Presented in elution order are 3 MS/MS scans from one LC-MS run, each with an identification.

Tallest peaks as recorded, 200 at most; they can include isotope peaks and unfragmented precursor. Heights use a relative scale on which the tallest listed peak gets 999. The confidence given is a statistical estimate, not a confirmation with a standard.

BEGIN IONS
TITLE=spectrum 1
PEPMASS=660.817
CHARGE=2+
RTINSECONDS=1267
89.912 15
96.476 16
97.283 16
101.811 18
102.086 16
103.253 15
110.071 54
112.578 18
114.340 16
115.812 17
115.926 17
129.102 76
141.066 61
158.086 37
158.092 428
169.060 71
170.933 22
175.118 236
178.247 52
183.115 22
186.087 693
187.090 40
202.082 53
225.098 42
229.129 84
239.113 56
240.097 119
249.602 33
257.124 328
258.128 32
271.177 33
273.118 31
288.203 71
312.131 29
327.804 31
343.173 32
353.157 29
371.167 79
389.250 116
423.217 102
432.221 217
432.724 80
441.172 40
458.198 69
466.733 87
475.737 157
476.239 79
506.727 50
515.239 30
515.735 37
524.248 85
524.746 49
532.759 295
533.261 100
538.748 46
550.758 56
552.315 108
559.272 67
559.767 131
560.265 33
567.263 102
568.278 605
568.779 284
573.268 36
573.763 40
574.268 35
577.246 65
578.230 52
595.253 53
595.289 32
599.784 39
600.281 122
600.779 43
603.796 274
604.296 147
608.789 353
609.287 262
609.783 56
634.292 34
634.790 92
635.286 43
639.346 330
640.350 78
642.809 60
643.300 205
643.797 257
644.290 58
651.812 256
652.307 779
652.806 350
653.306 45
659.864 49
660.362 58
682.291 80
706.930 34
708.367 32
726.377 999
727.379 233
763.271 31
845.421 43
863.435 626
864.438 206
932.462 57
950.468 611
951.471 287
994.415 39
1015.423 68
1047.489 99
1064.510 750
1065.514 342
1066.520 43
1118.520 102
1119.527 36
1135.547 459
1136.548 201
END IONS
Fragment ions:
m/z 110.071: imm H
m/z 158.092: a2+
m/z 169.060: b2-NH3+
m/z 175.118: y1+
m/z 186.087: b2+
m/z 187.090: b2+ iso1
m/z 202.082: internal NS
m/z 225.098: internal SH
m/z 229.129: a3+
m/z 239.113: b3-H2O+
m/z 240.097: b3-NH3+
m/z 257.124: b3+
m/z 258.128: b3+ iso1
m/z 271.177: y2-NH3+
m/z 273.118: internal ANS
m/z 288.203: y2+
m/z 312.131: internal SHS
m/z 343.173: a4+
m/z 353.157: b4-H2O+
m/z 371.167: b4+
m/z 389.250: y3+
m/z 423.217: y7-H2O++
m/z 432.221: y7++
m/z 432.724: y7++ iso1
m/z 441.172: b5-NH3+
m/z 458.198: b5+
m/z 466.733: y8-H2O++
m/z 475.737: y8++
m/z 476.239: y8++ iso1
m/z 524.248: y9-NH3++
m/z 524.746: y9-NH3++ iso1
m/z 532.759: y9++
m/z 533.261: y9++ iso1
m/z 552.315: y4+
m/z 559.272: y10-H2O++
m/z 559.767: y10-NH3++
m/z 560.265: y10-NH3++ iso1
m/z 567.263: a6+
m/z 568.278: y10++
m/z 568.779: y10++ iso1
m/z 573.763: b11++
m/z 574.268: b11++ iso1
m/z 577.246: b6-H2O+
m/z 578.230: b6-NH3+
m/z 595.253: b6+
m/z 603.796: y11++
m/z 604.296: y11++ iso1
m/z 639.346: y5+
m/z 640.350: y5+ iso1
m/z 651.812: prec-H2O++
m/z 652.307: prec-NH3++
m/z 652.806: prec-NH3++ iso1
m/z 653.306: prec-NH3++ iso2
m/z 682.291: b7+
m/z 708.367: y6-H2O+
m/z 726.377: y6+
m/z 727.379: y6+ iso1
m/z 845.421: y7-H2O+
m/z 863.435: y7+
m/z 864.438: y7+ iso1
m/z 932.462: y8-H2O+
m/z 950.468: y8+
m/z 951.471: y8+ iso1
m/z 1015.423: b10-H2O+
m/z 1047.489: y9-NH3+
m/z 1064.510: y9+
m/z 1065.514: y9+ iso1
m/z 1066.520: y9+ iso2
m/z 1118.520: y10-NH3+
m/z 1119.527: y10-NH3+ iso1
m/z 1135.547: y10+
m/z 1136.548: y10+ iso1
Best candidate: NAANSHSSYTLR 99%
Theoretical neutral mass: 1319.6218 Da
Explained intensity: 83%
Backbone bonds with an ion: 11 of 11
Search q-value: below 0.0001
Order taken from the database: none

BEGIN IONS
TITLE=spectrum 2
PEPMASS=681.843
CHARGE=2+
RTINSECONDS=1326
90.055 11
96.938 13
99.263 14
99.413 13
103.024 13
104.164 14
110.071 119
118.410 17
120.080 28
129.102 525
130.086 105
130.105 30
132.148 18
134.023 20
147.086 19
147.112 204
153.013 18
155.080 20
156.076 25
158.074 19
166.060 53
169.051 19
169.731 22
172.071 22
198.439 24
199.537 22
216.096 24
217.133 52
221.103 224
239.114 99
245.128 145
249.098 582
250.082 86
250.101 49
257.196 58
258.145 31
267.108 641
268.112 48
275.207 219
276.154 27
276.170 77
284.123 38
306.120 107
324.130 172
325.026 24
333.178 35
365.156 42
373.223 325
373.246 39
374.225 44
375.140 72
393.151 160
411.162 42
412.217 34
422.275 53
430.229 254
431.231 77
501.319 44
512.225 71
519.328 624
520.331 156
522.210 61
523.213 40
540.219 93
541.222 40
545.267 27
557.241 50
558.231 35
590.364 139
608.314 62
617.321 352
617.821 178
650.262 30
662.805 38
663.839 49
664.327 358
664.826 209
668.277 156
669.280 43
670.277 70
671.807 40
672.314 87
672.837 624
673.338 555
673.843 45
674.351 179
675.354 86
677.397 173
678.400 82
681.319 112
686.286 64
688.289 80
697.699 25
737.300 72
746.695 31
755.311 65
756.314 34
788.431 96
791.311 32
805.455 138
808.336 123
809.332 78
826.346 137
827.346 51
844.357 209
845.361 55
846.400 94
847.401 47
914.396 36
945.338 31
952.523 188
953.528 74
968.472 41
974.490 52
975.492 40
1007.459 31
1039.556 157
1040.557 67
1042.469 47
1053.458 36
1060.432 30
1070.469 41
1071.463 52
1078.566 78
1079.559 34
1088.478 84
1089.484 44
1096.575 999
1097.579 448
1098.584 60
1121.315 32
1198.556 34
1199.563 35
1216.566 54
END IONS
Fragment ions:
m/z 110.071: imm H
m/z 120.080: imm F
m/z 129.102: y1-H2O+
m/z 130.086: y1-NH3+
m/z 130.105: y1-H2O+ iso1
m/z 147.112: y1+
m/z 216.096: internal QS
m/z 217.133: internal PF-CO
m/z 239.114: a2+
m/z 245.128: internal PF
m/z 249.098: b2-H2O+
m/z 250.101: b2-H2O+ iso1
m/z 257.196: y2-H2O+
m/z 267.108: b2+
m/z 268.112: b2+ iso1
m/z 275.207: y2+
m/z 276.170: internal FK
m/z 306.120: b3-H2O+
m/z 324.130: b3+
m/z 373.223: internal PFK
m/z 374.225: internal PFK iso1
m/z 393.151: b4-H2O+
m/z 411.162: b4+
m/z 422.275: y3+
m/z 501.319: y4-H2O+
m/z 519.328: y4+
m/z 520.331: y4+ iso1
m/z 540.219: b5-H2O+
m/z 541.222: b5-H2O+ iso1
m/z 558.231: b5+
m/z 590.364: y5+
m/z 608.314: y11-H2O++
m/z 617.321: y11++
m/z 617.821: y11++ iso1
m/z 668.277: b6-H2O+
m/z 669.280: b6-H2O+ iso1
m/z 672.837: prec-H2O++
m/z 673.338: prec-H2O++ iso1
m/z 673.843: prec-H2O++ iso2
m/z 677.397: y6+
m/z 678.400: y6+ iso1
m/z 686.286: b6+
m/z 755.311: b7-H2O+
m/z 756.314: b7-H2O+ iso1
m/z 788.431: y7-NH3+
m/z 805.455: y7+
m/z 826.346: b8-H2O+
m/z 827.346: b8-H2O+ iso1
m/z 844.357: b8+
m/z 845.361: b8+ iso1
m/z 952.523: y8+
m/z 953.528: y8+ iso1
m/z 1039.556: y9+
m/z 1040.557: y9+ iso1
m/z 1070.469: b10-H2O+
m/z 1078.566: y10-H2O+
m/z 1088.478: b10+
m/z 1089.484: b10+ iso1
m/z 1096.575: y10+
m/z 1097.579: y10+ iso1
m/z 1098.584: y10+ iso2
m/z 1198.556: b11-H2O+
m/z 1199.563: b11-H2O+ iso1
m/z 1216.566: b11+
Best candidate: EHGSFQSAPFKK 99%
Theoretical neutral mass: 1361.6728 Da
Explained intensity: 73%
Backbone bonds with an ion: 11 of 11
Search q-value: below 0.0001
Order taken from the database: none

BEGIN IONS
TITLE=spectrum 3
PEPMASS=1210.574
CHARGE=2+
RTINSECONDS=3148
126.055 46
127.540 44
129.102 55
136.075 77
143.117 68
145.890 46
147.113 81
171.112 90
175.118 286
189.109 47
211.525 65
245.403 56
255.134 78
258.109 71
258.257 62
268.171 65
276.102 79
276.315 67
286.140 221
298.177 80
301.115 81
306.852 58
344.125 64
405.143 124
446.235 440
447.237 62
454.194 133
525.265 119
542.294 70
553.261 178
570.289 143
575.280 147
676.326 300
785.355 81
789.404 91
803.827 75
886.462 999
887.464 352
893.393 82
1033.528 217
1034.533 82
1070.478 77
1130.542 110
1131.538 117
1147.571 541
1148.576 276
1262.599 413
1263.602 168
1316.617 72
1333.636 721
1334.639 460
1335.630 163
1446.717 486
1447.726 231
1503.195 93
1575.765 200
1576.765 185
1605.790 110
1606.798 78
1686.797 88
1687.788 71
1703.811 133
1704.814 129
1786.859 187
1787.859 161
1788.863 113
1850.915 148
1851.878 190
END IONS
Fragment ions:
m/z 143.117: a2+
m/z 171.112: b2+
m/z 175.118: y1+
m/z 258.109: internal QE
m/z 276.102: internal M(+15.99)Q
m/z 286.140: b3+
m/z 301.115: internal DAN
m/z 405.143: internal M(+15.99)QE
m/z 446.235: y4+
m/z 447.237: y4+ iso1
m/z 454.194: b5-NH3+
m/z 542.294: a6+
m/z 553.261: b6-NH3+
m/z 570.289: b6+
m/z 575.280: y5+
m/z 676.326: y6+
m/z 789.404: y7+
m/z 886.462: y8+
m/z 887.464: y8+ iso1
m/z 1033.528: y9+
m/z 1034.533: y9+ iso1
m/z 1070.478: b10-NH3+
m/z 1130.542: y10-NH3+
m/z 1131.538: y10-NH3+ iso1
m/z 1147.571: y10+
m/z 1148.576: y10+ iso1
m/z 1262.599: y11+
m/z 1263.602: y11+ iso1
m/z 1316.617: y12-NH3+
m/z 1333.636: y12+
m/z 1334.639: y12+ iso1
m/z 1446.717: y13+
m/z 1447.726: y13+ iso1
m/z 1575.765: y14+
m/z 1576.765: y14+ iso1
m/z 1686.797: y15-NH3+
m/z 1687.788: y15-NH3+ iso1
m/z 1703.811: y15+
m/z 1704.814: y15+ iso1
m/z 1786.859: y16-CH4SO+
m/z 1787.859: y16-CH4SO+ iso1
m/z 1788.863: y16-CH4SO+ iso2
Best candidate: GLDANVM(+15.99)QEIADNFPITEGVDR 99%
Theoretical neutral mass: 2419.1326 Da
Explained intensity: 81%
Backbone bonds with an ion: 16 of 21
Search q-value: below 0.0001
Order taken from the database: G1-L2, A4-V6, G19-D21

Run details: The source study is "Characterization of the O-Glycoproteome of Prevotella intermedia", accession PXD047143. Organism of origin: Prevotella intermedia ATCC 25611 = DSM 20706. enzyme=trypsin. Measured on Orbitrap Fusion Lumos.